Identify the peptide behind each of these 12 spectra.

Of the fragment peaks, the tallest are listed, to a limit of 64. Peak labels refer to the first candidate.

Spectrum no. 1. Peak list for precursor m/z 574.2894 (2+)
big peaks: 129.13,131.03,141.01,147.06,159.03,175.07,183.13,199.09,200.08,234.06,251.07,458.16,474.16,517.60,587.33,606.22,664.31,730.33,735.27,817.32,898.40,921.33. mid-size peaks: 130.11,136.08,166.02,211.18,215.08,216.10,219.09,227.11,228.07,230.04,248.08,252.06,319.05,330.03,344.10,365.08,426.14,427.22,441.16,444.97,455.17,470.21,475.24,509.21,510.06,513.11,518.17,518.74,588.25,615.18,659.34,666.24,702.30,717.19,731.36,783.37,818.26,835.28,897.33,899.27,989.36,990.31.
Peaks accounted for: 147.06 is y1, 248.08 is y2, 319.05 is y3, 783.37 is y6, 897.33 is y7, 517.60 is y8 2+, 251.07 is b2, 365.08 is b3, 129.13 is y1-H2O, 159.03 is immonium W
Likeliest peptide: IHNMFWATK
Chance of being right: 90%
Precursor error: -0.2 ppm | Intensity explained: 18% | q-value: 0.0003 | From protein: Putative nickel-containing superoxide dismutase (NISOD) (Tery_0891, Q117N2) | Measured neutral mass: 1146.564 Da | Order not fixed by the main ion series: M4-W6

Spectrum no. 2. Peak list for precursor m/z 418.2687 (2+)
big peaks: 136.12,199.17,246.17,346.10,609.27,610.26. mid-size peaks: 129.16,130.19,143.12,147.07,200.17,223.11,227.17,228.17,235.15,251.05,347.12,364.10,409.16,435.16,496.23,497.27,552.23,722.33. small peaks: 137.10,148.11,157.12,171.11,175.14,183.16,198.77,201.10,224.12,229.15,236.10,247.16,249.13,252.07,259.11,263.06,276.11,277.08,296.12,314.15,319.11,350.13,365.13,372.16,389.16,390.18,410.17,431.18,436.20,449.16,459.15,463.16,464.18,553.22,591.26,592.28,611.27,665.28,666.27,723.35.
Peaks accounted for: 147.07 is y1, 246.17 is y2, 409.16 is y3, 496.23 is y4, 609.27 is y5, 722.33 is y6, 227.17 is b2, 129.16 is y1-H2O, 591.26 is y5-H2O, 199.17 is a2, 136.12 is immonium Y, 410.17 is y3 13C, 497.27 is y4 13C
Likeliest peptide: LILSYVK
Chance of being right: 99%
Precursor error: +1.6 ppm | Intensity explained: 48% | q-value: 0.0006 | From protein: UspA (Tery_4503, Q10W85) | Measured neutral mass: 834.523 Da | Order not fixed by the main ion series: none

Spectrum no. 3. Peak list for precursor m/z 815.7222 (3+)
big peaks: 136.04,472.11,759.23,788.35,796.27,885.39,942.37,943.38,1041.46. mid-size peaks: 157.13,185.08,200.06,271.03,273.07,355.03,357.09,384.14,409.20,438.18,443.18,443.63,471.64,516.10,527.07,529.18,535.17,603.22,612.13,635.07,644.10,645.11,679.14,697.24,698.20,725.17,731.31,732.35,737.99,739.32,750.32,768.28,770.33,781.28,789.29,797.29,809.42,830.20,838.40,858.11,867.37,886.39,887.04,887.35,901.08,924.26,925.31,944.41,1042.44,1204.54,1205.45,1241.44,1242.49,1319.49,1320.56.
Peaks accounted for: 409.20 is y3, 603.22 is y5, 731.31 is y7, 788.35 is y8, 885.39 is y9, 443.18 is y9 2+, 942.37 is y10, 472.11 is y10 2+, 1041.46 is y11, 1204.54 is y12, 1319.49 is y13, 527.07 is y15 3+, 838.40 is y16 2+, 924.26 is y18 2+, 185.08 is b2, 384.14 is b4, 770.33 is b8, 1241.44 is b12, 529.18 is y4-NH3, 157.13 is a2, 858.11 is b17 2+ or y17-H2O 2+, 136.04 is immonium Y, 789.29 is y8 13C, 943.38 is y10 13C, 1042.44 is y11 13C, 1205.45 is y12 13C
Likeliest peptide: IAAQVDDGPC[Carbamidomethyl]VDYVGPGGAGHYVK
Chance of being right: 99%
Precursor error: +0.7 ppm | Intensity explained: 50% | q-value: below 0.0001 | From protein: 6-phosphogluconate dehydrogenase, decarboxylating (Tery_1834, Q114I4) | Measured neutral mass: 2444.145 Da | Order not fixed by the main ion series: I1-A2, A3-Q4, V5-D6, D7-G8, C10-V11, G18-A19, G20-H21, Y22-K24

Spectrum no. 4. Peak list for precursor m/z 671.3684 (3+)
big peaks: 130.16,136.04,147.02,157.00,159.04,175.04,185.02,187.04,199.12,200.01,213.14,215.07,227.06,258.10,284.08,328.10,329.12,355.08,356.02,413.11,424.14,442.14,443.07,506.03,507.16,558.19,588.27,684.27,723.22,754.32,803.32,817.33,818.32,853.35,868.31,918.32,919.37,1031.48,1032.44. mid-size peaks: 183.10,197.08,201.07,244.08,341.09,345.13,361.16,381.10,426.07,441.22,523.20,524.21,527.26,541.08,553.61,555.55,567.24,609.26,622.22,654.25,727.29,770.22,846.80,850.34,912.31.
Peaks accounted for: 147.02 is y1, 361.16 is y3, 588.27 is y5, 817.33 is y7, 918.32 is y8, 1031.48 is y9, 609.26 is y11 2+, 213.14 is b2, 328.10 is b3, 441.22 is b4, 770.22 is b14 2+, 185.02 is a2
Likeliest peptide: VLDIPEQSVITNDNLTLK
Chance of being right: 99%
Precursor error: -0.2 ppm | Intensity explained: 21% | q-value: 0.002 | From protein: SPFH domain, Band 7 family protein (Tery_4181, Q10X38) | Measured neutral mass: 2011.083 Da | Order not fixed by the main ion series: V1-L2, P5-Q7, S8-V9, N12-D13, T16-L17

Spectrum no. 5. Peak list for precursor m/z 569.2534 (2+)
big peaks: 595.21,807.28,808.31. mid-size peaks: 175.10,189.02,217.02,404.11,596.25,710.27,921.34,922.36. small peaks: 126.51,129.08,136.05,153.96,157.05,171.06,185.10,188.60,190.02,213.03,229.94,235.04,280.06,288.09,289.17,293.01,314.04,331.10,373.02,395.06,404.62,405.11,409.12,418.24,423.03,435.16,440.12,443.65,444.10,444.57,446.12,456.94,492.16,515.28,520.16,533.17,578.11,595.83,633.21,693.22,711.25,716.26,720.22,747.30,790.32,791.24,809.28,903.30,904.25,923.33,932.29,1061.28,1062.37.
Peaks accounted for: 175.10 is y1, 288.09 is y2, 435.16 is y3, 595.21 is y4, 710.27 is y5, 807.28 is y6, 404.11 is y6 2+, 921.34 is y7, 217.02 is b2, 331.10 is b3, 157.05 is y1-H2O, 418.24 is y3-NH3, 578.11 is y4-NH3, 693.22 is y5-NH3, 790.32 is y6-NH3, 903.30 is y7-H2O, 904.25 is y7-NH3, 314.04 is b3-NH3, 189.02 is a2, 711.25 is y5 13C, 791.24 is y6-NH3 13C, 808.31 is y6 13C, 922.36 is y7 13C
Likeliest peptide: SENPDC[Carbamidomethyl]FIR
Chance of being right: 99%
Precursor error: +0.2 ppm | Intensity explained: 69% | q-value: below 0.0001 | From protein: Ribulose bisphosphate carboxylase small subunit (cbbS, Q10WH8) | Measured neutral mass: 1136.492 Da | Order not fixed by the main ion series: S1-E2

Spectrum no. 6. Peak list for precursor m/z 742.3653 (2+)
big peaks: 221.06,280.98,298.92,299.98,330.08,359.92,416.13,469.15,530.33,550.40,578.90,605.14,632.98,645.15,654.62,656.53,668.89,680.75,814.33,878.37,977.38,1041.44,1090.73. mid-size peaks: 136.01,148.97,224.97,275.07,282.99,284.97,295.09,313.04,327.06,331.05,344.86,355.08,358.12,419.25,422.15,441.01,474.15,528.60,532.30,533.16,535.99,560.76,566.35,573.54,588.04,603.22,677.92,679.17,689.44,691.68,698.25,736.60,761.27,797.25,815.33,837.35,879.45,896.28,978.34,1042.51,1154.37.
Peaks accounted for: 275.07 is y3, 422.15 is y4, 550.40 is y5, 878.37 is y8, 1041.44 is y9, 1154.37 is y10, 330.08 is b3, 532.30 is y5-H2O, 533.16 is y5-NH3, 313.04 is b3-NH3, 136.01 is immonium Y, 879.45 is y8 13C, 1042.51 is y9 13C
Likeliest peptide: NSQLYSQIQM[Oxidation]GAK
Chance of being right: 90%
Precursor error: +1.6 ppm | Intensity explained: 19% | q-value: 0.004 | From protein: Twitching motility protein (Tery_1747, Q114R7) | Measured neutral mass: 1482.716 Da | Order not fixed by the main ion series: N1-Q3, S6-I8, G11-K13

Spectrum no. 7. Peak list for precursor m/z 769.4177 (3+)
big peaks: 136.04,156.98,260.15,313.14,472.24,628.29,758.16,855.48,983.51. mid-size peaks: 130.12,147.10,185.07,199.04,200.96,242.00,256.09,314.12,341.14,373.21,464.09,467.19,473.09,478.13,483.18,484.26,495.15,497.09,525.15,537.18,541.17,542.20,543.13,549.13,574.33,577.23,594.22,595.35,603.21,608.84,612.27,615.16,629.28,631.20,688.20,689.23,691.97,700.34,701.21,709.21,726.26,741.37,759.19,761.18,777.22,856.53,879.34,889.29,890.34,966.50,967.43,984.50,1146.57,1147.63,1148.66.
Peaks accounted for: 147.10 is y1, 260.15 is y2, 373.21 is y3, 472.24 is y4, 628.29 is y6, 741.37 is y7, 855.48 is y8, 983.51 is y9, 1146.57 is y10, 185.07 is b2, 313.14 is b3, 541.17 is b5, 612.27 is b6, 889.29 is b8, 966.50 is y9-NH3, 594.22 is b6-H2O, 156.98 is a2, 709.21 is b7-NH3 or y13 2+, 726.26 is b7 or b13 2+, 136.04 is immonium Y, 473.09 is y4 13C, 629.28 is y6 13C, 856.53 is y8 13C, 984.50 is y9 13C
Likeliest peptide: AIQLDANYAEAYQNLGVVLLK
Chance of being right: 99%
Precursor error: -0.2 ppm | Intensity explained: 53% | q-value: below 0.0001 | From protein: Glycosyl transferase, family 2 (Tery_3371, Q10Z51) | Measured neutral mass: 2305.231 Da | Order not fixed by the main ion series: A1-I2, L4-D5, N7-Y8, A9-A11, G16-V17

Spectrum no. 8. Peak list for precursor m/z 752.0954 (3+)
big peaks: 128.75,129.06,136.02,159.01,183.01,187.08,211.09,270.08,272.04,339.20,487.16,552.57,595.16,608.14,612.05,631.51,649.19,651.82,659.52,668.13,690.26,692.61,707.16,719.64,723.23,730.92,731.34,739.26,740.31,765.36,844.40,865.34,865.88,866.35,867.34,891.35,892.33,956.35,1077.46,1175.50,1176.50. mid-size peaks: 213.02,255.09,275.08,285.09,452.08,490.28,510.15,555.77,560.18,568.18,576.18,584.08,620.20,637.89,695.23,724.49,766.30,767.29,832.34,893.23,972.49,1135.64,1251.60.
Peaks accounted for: 275.08 is y2, 844.40 is y7, 972.49 is y8, 1135.64 is y9, 568.18 is y9 2+, 730.92 is y12 2+, 865.88 is y15 2+, 620.20 is y16 3+, 690.26 is y18 3+, 187.08 is b2, 891.35 is b9, 560.18 is b11 2+, 129.06 is y1-H2O, 159.01 is a2, 136.02 is immonium Y, 892.33 is b9 13C
Likeliest peptide: VSPIKPGDPIDYKDVELLKK
Chance of being right: 90%
Precursor error: +1.0 ppm | Intensity explained: 30% | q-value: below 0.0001 | From protein: Small ribosomal subunit protein bS18 (rpsR, Q10Y89) | Measured neutral mass: 2253.264 Da | Order not fixed by the main ion series: V1-S2, P3-I4, P6-D8, I10-D11, D14-L18

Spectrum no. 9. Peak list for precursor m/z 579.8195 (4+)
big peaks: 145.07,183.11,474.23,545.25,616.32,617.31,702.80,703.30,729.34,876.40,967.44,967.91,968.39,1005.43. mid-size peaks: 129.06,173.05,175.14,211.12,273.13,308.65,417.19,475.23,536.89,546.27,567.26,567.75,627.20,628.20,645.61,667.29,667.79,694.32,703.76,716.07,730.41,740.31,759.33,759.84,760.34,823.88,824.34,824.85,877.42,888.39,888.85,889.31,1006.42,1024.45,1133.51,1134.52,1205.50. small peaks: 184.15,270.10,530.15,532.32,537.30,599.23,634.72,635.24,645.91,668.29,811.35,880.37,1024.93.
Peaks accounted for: 175.14 is y1, 417.19 is y3, 474.23 is y4, 545.25 is y5, 273.13 is y5 2+, 616.32 is y6, 308.65 is y6 2+, 729.34 is y7, 876.40 is y8, 1005.43 is y9, 1133.51 is y10, 567.26 is y10 2+, 667.79 is y12 2+, 703.30 is y13 2+, 759.33 is y14 2+, 823.88 is y15 2+, 888.39 is y16 2+, 967.91 is y18 2+, 645.61 is y18 3+, 173.05 is b2, 270.10 is b3, 599.23 is y6-NH3, 145.07 is a2, 475.23 is y4 13C, 546.27 is y5 13C, 617.31 is y6 13C, 730.41 is y7 13C, 877.42 is y8 13C, 1006.42 is y9 13C, 1134.52 is y10 13C
Likeliest peptide: TAPIGTEELASLKEFIAAGNKR
Chance of being right: 99%
Precursor error: +0.2 ppm | Intensity explained: 58% | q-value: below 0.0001 | From protein: Phycobilisome protein (Tery_0998, Q117E8) | Measured neutral mass: 2315.249 Da | Order not fixed by the main ion series: T1-A2, G5-T6, S11-L12, N20-K21

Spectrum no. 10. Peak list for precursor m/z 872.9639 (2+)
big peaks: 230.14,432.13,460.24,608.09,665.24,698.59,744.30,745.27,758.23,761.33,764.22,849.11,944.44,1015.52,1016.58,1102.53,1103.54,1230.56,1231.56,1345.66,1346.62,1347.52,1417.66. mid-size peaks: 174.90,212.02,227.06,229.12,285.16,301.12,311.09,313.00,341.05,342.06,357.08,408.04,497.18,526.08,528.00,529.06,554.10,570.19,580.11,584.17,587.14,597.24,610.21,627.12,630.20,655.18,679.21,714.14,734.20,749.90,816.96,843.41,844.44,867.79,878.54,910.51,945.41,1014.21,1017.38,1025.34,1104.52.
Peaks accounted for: 174.90 is y1, 460.24 is y4, 744.30 is y7, 843.41 is y8, 944.44 is y9, 1015.52 is y10, 1102.53 is y11, 1230.56 is y13, 1345.66 is y14, 758.23 is y16 2+, 230.14 is b3, 229.12 is y2-NH3, 212.02 is b3-H2O, 311.09 is b4-H2O, 497.18 is b6-H2O, 554.10 is b7-H2O, 301.12 is a4, 745.27 is y7 13C, 945.41 is y9 13C, 1103.54 is y11 13C, 1231.56 is y13 13C, 1346.62 is y14 13C
Likeliest peptide: GATVADGASATVGNITIAR
Chance of being right: 99%
Precursor error: +1.0 ppm | Intensity explained: 45% | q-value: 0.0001 | From protein: Hemolysin-type calcium-binding region (Tery_3470, Q10YW4) | Measured neutral mass: 1743.913 Da | Order not fixed by the main ion series: G1-T3, V4-A5, G7-A8, G13-I15, T16-A18

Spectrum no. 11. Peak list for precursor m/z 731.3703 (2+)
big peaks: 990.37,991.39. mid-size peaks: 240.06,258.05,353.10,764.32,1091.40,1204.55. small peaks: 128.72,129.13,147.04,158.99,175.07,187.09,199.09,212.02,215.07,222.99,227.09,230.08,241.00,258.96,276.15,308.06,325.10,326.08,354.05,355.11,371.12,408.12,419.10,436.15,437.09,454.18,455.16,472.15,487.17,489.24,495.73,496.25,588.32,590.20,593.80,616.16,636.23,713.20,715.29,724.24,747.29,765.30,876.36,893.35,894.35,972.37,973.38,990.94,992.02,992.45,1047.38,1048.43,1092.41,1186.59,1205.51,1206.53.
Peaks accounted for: 175.07 is y1, 276.15 is y2, 489.24 is y4, 636.23 is y5, 764.32 is y6, 893.35 is y7, 990.37 is y8, 495.73 is y8 2+, 1091.40 is y9, 1204.55 is y10, 258.05 is b2, 371.12 is b3, 747.29 is y6-NH3, 876.36 is y7-NH3, 972.37 is y8-H2O, 240.06 is b2-H2O, 353.10 is b3-H2O, 454.18 is b4-H2O, 230.08 is a2, 765.30 is y6 13C, 894.35 is y7 13C, 1092.41 is y9 13C, 1205.51 is y10 13C
Likeliest peptide: EQLTPEQFNVTR
Chance of being right: 99%
Precursor error: +0.1 ppm | Intensity explained: 62% | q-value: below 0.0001 | From protein: Peptide methionine sulfoxide reductase MsrB (msrB, Q10XE3) | Measured neutral mass: 1460.726 Da | Order not fixed by the main ion series: E1-Q2, N9-V10

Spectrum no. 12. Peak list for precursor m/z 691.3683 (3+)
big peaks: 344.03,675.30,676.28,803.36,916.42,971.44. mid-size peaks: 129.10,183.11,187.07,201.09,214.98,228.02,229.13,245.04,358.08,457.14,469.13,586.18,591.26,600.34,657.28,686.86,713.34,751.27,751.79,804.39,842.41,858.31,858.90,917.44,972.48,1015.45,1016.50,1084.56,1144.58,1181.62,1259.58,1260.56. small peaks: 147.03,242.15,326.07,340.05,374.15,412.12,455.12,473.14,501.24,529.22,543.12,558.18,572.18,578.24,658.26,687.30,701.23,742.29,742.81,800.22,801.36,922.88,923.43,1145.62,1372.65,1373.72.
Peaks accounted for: 147.03 is y1, 374.15 is y4, 578.24 is y6, 675.30 is y7, 803.36 is y8, 916.42 is y9, 1015.45 is y10, 1144.58 is y11, 1259.58 is y12, 1372.65 is y13, 686.86 is y13 2+, 751.79 is y14 2+, 501.24 is y14 3+, 801.36 is y15 2+, 858.90 is y16 2+, 923.43 is y17 2+, 228.02 is b3, 529.22 is b10 2+, 242.15 is y2-H2O, 657.28 is y7-H2O, 742.29 is y14-H2O 2+, 455.12 is b5-NH3, 543.12 is a6, 129.10 is b2 or y1-H2O, 676.28 is y7 13C, 804.39 is y8 13C, 917.44 is y9 13C, 1145.62 is y11 13C, 1260.56 is y12 13C, 1373.72 is y13 13C
Likeliest peptide: GAVEDVELDEVLKPGFGGIK
Chance of being right: 99%
Precursor error: -0.3 ppm | Intensity explained: 53% | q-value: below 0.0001 | From protein: Nitrogenase iron protein (nifH, O34106) | Measured neutral mass: 2071.083 Da | Order not fixed by the main ion series: G1-V3, G15-F16, G17-I19

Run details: Species of origin: Trichodesmium erythraeum IMS101. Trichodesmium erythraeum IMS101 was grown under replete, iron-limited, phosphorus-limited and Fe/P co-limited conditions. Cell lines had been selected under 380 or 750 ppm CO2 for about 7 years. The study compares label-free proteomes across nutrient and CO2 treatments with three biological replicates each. Experimental condition: strain: IMS101. Protein digestion was performed with trypsin. Instrument | Orbitrap Fusion. Low-resolution MS/MS; allow 0.5 m/z on fragment masses.